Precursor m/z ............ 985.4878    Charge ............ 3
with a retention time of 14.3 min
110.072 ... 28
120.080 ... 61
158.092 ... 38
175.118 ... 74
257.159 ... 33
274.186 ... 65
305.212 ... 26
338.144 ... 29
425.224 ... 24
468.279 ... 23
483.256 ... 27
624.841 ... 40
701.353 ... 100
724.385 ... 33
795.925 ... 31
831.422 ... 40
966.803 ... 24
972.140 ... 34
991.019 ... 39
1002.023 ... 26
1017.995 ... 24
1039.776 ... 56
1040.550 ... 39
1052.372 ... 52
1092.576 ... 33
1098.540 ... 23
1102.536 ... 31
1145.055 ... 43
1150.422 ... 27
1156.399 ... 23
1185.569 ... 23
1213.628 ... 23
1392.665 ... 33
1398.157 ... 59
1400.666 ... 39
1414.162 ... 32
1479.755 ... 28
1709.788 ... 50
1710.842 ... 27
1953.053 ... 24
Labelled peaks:
175.118 y1
274.186 y2
701.353 y6
468.279 b1
831.422 b4
158.092 y1-NH3
257.159 y2-NH3
483.256 y4-NH3
120.080 imm(F)
305.212 whole tag
Candidates:
  (+304.21)-YAEYFLRPMLQYVC(+57.02)DNSPEVR (very likely, 90%)
Modified residues: a TMTpro tag on the N-terminus and carbamidomethylation on C14; Calculated monoisotopic mass: 2953.4427 Da; Share of listed intensity explained: 33%; Protein: Importin-5 (IPO5, O00410); Neutral mass: 2953.442 Da

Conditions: The analysed material came from Homo sapiens. The sample: run type: fraction series; material: spinal cord tissue; extract: high-pH reversed-phase peptide fraction; fraction: 25. The enzyme used for digestion was trypsin. Fragment spectra were generated by HCD and measured on Orbitrap Astral.